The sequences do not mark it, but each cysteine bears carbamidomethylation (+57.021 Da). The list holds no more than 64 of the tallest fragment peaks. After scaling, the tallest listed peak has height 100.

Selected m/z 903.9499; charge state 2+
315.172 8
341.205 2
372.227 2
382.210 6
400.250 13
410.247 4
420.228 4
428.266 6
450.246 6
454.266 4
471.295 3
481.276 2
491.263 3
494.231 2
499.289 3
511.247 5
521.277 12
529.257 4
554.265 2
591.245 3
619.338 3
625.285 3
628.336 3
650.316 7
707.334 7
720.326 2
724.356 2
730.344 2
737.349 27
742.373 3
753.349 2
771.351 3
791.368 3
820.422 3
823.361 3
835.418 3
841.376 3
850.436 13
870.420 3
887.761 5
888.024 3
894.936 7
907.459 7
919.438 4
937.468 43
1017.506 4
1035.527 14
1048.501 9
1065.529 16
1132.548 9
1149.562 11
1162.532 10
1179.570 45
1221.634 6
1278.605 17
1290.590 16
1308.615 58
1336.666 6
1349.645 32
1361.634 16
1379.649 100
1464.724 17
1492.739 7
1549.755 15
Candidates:
  VSAGLAENQSLSETWSK (favoured)
Peaks accounted for: b4 at 315.172, b5-H2O at 410.247, y3 at 420.228, a6 at 471.295, b6-H2O at 481.276, b6 at 499.289, y4 at 521.277, b7 at 628.336, y5 at 650.316, y6-NH3 at 720.326, b8-H2O at 724.356, y6 at 737.349, b8 at 742.373, y7 at 850.436, precursor-H2O++ at 894.936, y8 at 937.468, y9-NH3 at 1048.501, y9 at 1065.529, y10-NH3 at 1162.532, y10 at 1179.570, y11-H2O at 1290.590, y11 at 1308.615, y12-H2O at 1361.634, y12 at 1379.649, y13 at 1492.739, y14 at 1549.755

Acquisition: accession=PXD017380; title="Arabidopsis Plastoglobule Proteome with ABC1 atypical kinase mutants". Origin (species): Arabidopsis thaliana. The protease used was trypsin. Analysis was carried out on Q Exactive.